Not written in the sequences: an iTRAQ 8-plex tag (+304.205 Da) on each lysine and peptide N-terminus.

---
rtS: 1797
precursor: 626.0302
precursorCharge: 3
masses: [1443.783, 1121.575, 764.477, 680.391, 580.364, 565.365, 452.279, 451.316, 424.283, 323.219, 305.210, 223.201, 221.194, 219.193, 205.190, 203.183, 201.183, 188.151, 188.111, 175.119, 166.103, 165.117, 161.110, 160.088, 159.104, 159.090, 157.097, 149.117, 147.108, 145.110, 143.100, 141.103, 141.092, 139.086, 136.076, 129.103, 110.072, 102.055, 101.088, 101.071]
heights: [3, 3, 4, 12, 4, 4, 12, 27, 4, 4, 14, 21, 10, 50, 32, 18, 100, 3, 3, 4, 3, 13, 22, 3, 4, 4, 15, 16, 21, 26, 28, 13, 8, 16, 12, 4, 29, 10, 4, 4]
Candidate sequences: {"FLDRFEALEK": "90%"}
Modifications: only the fixed ones
Elemental formula: C73[13C]14H138N20[15N]2O23
Monoisotopic mass: 1875.0716 Da
Error: -1.5 ppm
Intensity explained: 15%
Cleavages seen: 6 of 9
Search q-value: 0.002
Protein: glutathione transferase (A0A3Q1EE70)
Protein positions: 310-319
Measured neutral mass: 1875.069 Da
Order taken from the database: R4-E6, A7-L8
Fragment assignments: [(451.32, "y_1"), (580.36, "y_2"), (764.48, "y_4"), (452.28, "b_1"), (565.37, "b_2"), (680.39, "b_3"), (424.28, "a_1"), (102.06, "Imm-E"), (305.21, "tag ion")]

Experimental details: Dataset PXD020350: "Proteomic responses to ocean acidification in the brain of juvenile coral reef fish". In terms of species, the sample is from Acanthochromis polyacanthus. Experimental condition: material: whole brain; time: juvenile, 5 weeks old; extract: protein, tryptic peptides, SCX fractionated; mixed channels: control and elevated CO2 (short-term, long-term, inter-generational) for sensitive and tolerant parental phenotypes. Proteins were digested with trypsin. The experiment used Q Exactive HF as its mass spectrometer.